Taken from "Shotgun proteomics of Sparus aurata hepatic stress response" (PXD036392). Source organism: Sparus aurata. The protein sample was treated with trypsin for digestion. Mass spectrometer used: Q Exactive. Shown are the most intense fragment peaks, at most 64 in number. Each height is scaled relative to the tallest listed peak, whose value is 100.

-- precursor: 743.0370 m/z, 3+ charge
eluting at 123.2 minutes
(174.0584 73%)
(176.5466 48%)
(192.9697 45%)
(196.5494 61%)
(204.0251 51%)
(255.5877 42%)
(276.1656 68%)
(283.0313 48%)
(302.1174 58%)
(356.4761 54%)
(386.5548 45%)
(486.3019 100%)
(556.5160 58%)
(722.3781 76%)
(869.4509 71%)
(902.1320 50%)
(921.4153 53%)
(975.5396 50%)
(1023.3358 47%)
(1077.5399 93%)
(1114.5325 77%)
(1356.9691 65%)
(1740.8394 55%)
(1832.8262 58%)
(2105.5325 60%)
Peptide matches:
  (+42.01)-MQTPAESILHSGYFHPTLR, 60%
Matched peaks: 174.0584 [b1+], 302.1174 [b2+], 486.3019 [y4+], 1077.5399 [y9+]